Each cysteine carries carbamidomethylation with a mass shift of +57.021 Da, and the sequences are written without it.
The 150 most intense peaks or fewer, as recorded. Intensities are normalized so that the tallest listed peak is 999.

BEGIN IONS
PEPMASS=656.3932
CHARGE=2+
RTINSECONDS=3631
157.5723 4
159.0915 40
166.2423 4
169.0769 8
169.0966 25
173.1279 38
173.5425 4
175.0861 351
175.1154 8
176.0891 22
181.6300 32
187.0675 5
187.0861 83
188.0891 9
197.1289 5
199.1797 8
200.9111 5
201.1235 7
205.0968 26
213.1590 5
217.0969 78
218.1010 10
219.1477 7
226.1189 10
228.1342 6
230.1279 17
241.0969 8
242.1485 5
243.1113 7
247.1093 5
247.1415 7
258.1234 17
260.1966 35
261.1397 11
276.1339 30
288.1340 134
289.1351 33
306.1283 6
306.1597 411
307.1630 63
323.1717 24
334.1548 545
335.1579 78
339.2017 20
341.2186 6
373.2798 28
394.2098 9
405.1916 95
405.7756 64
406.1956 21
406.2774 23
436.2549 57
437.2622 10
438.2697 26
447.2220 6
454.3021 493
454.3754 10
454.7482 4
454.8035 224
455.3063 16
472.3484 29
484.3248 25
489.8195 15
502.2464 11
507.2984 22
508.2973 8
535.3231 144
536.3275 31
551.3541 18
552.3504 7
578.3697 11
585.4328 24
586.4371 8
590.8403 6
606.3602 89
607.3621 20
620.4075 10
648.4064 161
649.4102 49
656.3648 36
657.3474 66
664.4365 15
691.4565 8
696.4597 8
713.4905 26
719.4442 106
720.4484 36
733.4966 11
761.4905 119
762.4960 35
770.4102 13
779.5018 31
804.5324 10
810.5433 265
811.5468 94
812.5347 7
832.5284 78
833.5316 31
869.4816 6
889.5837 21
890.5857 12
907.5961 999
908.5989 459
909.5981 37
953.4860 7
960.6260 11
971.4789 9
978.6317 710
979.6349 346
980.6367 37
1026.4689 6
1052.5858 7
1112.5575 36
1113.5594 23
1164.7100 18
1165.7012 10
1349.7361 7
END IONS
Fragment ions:
  260.1966 y2
  373.2798 y3
  472.3484 y4
  585.4328 y5
  713.4905 y6
  810.5433 y7
  405.7756 y7(2+)
  907.5961 y8
  454.3021 y8(2+)
  978.6317 y9
  489.8195 y9(2+)
  1164.7100 y10
  334.1548 b2
  405.1916 b3
  502.2464 b4
  1052.5858 b9
  696.4597 y6-NH3
  306.1597 a2
  169.0966 int(AP)
  213.1590 int(LV)
  226.1189 int(PQ)
  230.1279 int(WA-CO)
  242.1485 int(QL)
  258.1234 int(WA)
  323.1717 int(PPQ)
  339.2017 int(PQL)
  341.2186 int(QLV)
  394.2098 int(APPQ)
  436.2549 int(PPQL)
  438.2697 int(PQLV)
  535.3231 int(PPQLV)
  551.3541 int(PQLVI)
  648.4064 int(PPQLVI)
  664.4365 int(PQLVIL)
  159.0915 imm W
  307.1630 a2 iso1
  335.1579 b2 iso1
  406.1956 b3 iso1
  406.2774 y7(2+) iso1
  437.2622 int(PPQL) iso1
  454.8035 y8(2+) iso1
  455.3063 y8(2+) iso2
  536.3275 int(PPQLV) iso1
  586.4371 y5 iso1
  649.4102 int(PPQLVI) iso1
  811.5468 y7 iso1
  908.5989 y8 iso1
  909.5981 y8 iso2
  979.6349 y9 iso1
  980.6367 y9 iso2
Best candidate: FWAPPQLVILK - secure, 99%
Mods: none; Formula: C67H102N14O13; Calculated monoisotopic mass: 1310.7751 Da; Intensity explained: 75%; Bond coverage: 9 of 10; Taxon: Saccharomyces cerevisiae; Neutral mass: 1310.772 Da; Residues the ladder does not order: L10-K11

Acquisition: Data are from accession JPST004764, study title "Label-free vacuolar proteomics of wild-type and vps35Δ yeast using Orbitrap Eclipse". Sample origin: Saccharomyces cerevisiae. Sample details: strain: BY4741; material: isolated vacuoles; genotype: vps35 deletion; time: stationary phase. Digestion enzyme: trypsin. Peptides were fragmented with HCD and the spectra were recorded on Orbitrap Eclipse.